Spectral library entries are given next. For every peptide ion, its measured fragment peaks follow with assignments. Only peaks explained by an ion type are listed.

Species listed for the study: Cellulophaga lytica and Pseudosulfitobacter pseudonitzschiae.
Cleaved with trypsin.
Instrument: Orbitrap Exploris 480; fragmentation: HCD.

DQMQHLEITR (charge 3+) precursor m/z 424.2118
104.053; 61 [imm(M)]
110.071; 40 [imm(H)]
175.119; 32 [y1]
244.093; 36 [b2]
276.167; 31 [y2]
384.722; 100 [y6 2+]
389.250; 46 [y3]
397.163; 21 [internal MQH]
439.746; 59 [y7-H2O 2+]
440.240; 85 [y7-NH3 2+]
514.273; 56 [y8 2+]
518.294; 88 [y4]
569.787; 55 [y9-NH3 2+]
631.378; 97 [y5]
768.440; 76 [y6]
How sure: 99%

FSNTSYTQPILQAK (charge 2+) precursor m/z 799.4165
120.081; 39 [imm(F)]
129.102; 8 [y1-H2O]
147.113; 8 [y1]
188.103; 8 [internal NT-CO]
207.113; 14 [a2]
216.097; 17 [internal NT]
218.150; 18 [y2]
235.108; 15 [b2]
285.120; 10 [internal SNT-H2O]
303.130; 9 [internal SNT]
328.198; 8 [y3-H2O]
329.184; 8 [y3-NH3]
346.209; 23 [y3]
349.151; 9 [b3]
432.189; 8 [b4-H2O]
450.199; 11 [b4]
452.287; 10 [internal QPIL]
459.293; 31 [y4]
519.219; 10 [b5-H2O]
669.431; 100 [y6]
780.465; 20 [y7-NH3]
797.492; 11 [y7]
898.538; 59 [y8]
1061.599; 44 [y9]
1148.632; 45 [y10]
1249.682; 17 [y11]
How sure: 99%

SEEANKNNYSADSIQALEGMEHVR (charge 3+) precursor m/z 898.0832
101.071; 13 [imm(Q)]
136.076; 15 [imm(Y)]
175.119; 16 [y1]
189.087; 15 [a2]
217.082; 29 [b2]
274.104; 11 [internal SAD]
274.187; 10 [y2]
346.125; 18 [b3]
364.680; 8 [y6 2+]
411.247; 19 [y3]
417.162; 10 [b4]
485.743; 10 [y8 2+]
521.261; 10 [y9 2+]
540.290; 18 [y4]
576.286; 14 [y10-H2O 2+]
576.781; 22 [y10-NH3 2+]
585.291; 15 [y10 2+]
662.276; 20 [b12 2+]
671.331; 13 [y5]
696.787; 35 [b13-H2O 2+]
705.793; 30 [b13 2+]
728.351; 97 [y6]
753.328; 10 [b14-H2O 2+]
826.369; 11 [b15 2+]
853.373; 10 [b16-NH3 2+]
857.395; 100 [y7]
861.885; 19 [b16 2+]
887.387; 16 [b8]
892.410; 11 [precursor-NH3 3+]
970.479; 83 [y8]
1041.516; 98 [y9]
1050.450; 22 [b9]
1137.482; 9 [b10]
1152.550; 21 [y10-NH3]
1169.575; 80 [y10]
1323.548; 12 [b12]
1392.572; 12 [b13-H2O]
1410.579; 12 [b13]
How sure: 99%

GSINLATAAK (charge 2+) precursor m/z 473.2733
117.066; 7 [a2]
129.102; 7 [y1-H2O]
130.087; 3 [y1-NH3]
145.061; 7 [b2]
147.113; 10 [y1]
200.140; 7 [y2-H2O]
201.123; 4 [y2-NH3]
218.151; 10 [y2]
228.135; 17 [internal IN]
240.135; 18 [b3-H2O]
258.146; 3 [b3]
289.187; 11 [y3]
299.173; 3 [internal NLA]
315.167; 5 [internal SIN]
354.178; 3 [b4-H2O]
355.163; 3 [b4-NH3]
390.235; 23 [y4]
400.220; 3 [internal NLAT]
443.261; 4 [y5-H2O]
461.272; 50 [y5]
468.245; 3 [b5-NH3]
574.357; 40 [y6]
670.388; 3 [y7-H2O]
671.372; 17 [y7-NH3]
688.399; 100 [y7]
784.454; 4 [y8-NH3]
801.484; 12 [y8]
How sure: 99%

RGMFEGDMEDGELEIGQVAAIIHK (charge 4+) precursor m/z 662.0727
102.055; 25 [imm(E)]
104.053; 34 [imm(M)]
120.081; 12 [imm(F)]
129.102; 31 [y1-H2O]
147.113; 13 [y1]
284.171; 11 [y2]
302.098; 11 [internal EGD]
492.239; 21 [b4]
525.330; 10 [y10 2+]
581.380; 11 [y5]
621.278; 18 [b5]
646.394; 11 [y12 2+]
652.419; 21 [y6]
678.305; 11 [b6]
751.488; 17 [y7]
793.330; 100 [b7]
796.942; 15 [y15 2+]
924.369; 23 [b8]
936.564; 39 [y9]
1049.651; 20 [y10]
How sure: 99%

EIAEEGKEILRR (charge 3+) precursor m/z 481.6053
102.055; 4 [a1]
173.092; 2 [internal AE-CO]
175.119; 4 [y1]
201.088; 5 [internal AE]
215.139; 24 [a2]
225.123; 2 [b2-H2O]
243.134; 4 [b2]
279.198; 2 [y4 2+]
296.161; 3 [b3-H2O]
377.215; 2 [y9 3+]
400.895; 14 [y10 3+]
407.768; 2 [y6 2+]
427.766; 1 [y7-NH3 2+]
436.279; 18 [y7 2+]
438.589; 2 [y11 3+]
475.601; 38 [precursor-H2O 3+]
491.793; 4 [y8-H2O 2+]
500.799; 29 [y8 2+]
556.314; 7 [y9-H2O 2+]
565.320; 28 [y9 2+]
591.831; 4 [y10-H2O 2+]
592.332; 8 [y10-NH3 2+]
600.839; 100 [y10 2+]
657.383; 4 [y11 2+]
How sure: 99%